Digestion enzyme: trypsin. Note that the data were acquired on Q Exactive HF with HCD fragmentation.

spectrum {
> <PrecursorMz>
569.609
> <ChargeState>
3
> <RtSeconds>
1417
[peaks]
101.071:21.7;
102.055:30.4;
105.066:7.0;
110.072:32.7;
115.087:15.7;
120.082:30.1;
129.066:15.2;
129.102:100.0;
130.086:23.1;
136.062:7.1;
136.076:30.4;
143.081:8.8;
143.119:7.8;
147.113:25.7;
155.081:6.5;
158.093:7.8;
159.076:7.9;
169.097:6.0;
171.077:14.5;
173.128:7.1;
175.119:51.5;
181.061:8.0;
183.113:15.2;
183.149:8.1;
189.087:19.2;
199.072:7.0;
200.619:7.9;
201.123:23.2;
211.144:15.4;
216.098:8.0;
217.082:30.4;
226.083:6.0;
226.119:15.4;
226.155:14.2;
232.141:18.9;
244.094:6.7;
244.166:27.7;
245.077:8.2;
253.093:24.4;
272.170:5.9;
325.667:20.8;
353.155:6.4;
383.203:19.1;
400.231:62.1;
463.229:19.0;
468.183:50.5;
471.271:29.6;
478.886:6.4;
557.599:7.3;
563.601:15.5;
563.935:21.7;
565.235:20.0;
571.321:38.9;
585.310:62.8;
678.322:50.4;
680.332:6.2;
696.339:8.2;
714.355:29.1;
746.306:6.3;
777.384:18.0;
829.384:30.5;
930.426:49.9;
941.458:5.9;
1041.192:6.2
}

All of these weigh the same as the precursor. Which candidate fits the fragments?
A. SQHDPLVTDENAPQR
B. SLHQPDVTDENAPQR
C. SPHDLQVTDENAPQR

A - SQHDPLVTDENAPQR. Matched b and y fragment ions: 14 for A, 11 for B and 10 for C.

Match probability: 99%
Fragment ions: 101.071 (immonium Q); 102.055 (immonium E); 110.072 (immonium H); 158.093 (y(1)-NH3); 169.097 (internal AP); 173.128 (internal VT-CO); 175.119 (y(1)); 183.113 (internal VT-H2O); 183.149 (internal PL-CO); 189.087 (internal TD-CO); 199.072 (b(2)-NH3); 200.619 (y(3) 2+); 201.123 (internal VT); 211.144 (internal PL); 216.098 (b(2)); 217.082 (internal TD); 226.083 (b(4)-NH3 2+); 226.119 (internal PQ); 244.094 (internal EN); 245.077 (internal DE); 253.093 (internal HD); 353.155 (b(3)); 383.203 (y(3)-NH3); 400.231 (y(3)); 463.229 (internal HDPL); 468.183 (b(4)); 471.271 (y(4)); 563.601 (parent-H2O 3+); 563.935 (parent-NH3 3+); 565.235 (b(5)); 585.310 (y(5)); 678.322 (b(6)); 696.339 (y(6)-H2O); 714.355 (y(6)); 777.384 (b(7)); 829.384 (y(7)); 930.426 (y(8))